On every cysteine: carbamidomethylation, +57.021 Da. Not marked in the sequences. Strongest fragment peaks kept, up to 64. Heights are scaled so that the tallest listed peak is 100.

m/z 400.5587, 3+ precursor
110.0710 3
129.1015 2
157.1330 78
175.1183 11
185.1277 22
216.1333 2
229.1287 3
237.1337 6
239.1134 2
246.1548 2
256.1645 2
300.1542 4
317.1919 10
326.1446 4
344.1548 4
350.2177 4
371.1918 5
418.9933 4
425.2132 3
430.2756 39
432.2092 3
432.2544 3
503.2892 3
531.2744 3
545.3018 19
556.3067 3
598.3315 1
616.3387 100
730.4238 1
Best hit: SKTDVLIVHTS (90%)
Mods: none
Formula: C52H90N14O18
Calculated mass: 1198.6558 Da
Bond coverage: 5 of 10
Protein's organism: Mycolicibacterium smegmatis
Observed mass: 1198.654 Da
Stretches of unproven order: S1-K2, T3-D4, I7-V8, H9-S11
Ion assignments:
- 344.1548: y3
- 556.3067: y5
- 216.1333: b2
- 432.2092: b4
- 531.2744: b5
- 326.1446: y3-H2O
- 425.2132: y4-H2O
- 300.1542: b3-NH3
- 110.0710: H immonium
Another precursor seems to contribute: AIADIAAR, 2+, precursor 400.73. Ions: y1 175.1183, b2 185.1277, y2 246.1548, b3 256.1645, y3 317.1919, b4 371.1918, y4 430.2756, y5 545.3018, y6 616.3387

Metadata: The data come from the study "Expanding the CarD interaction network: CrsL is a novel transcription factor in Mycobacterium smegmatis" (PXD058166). Taxon: Mycolicibacterium smegmatis. The sample: material: cells; genotype: wild type (untagged); time: stationary phase (24 h); medium: Middlebrook 7H9 with 0.2% glycerol and 0.05% Tween 80; extract: anti-FLAG immunoprecipitation eluate. Digest: trypsin. Instrument: Orbitrap Fusion Lumos (fragmentation by HCD).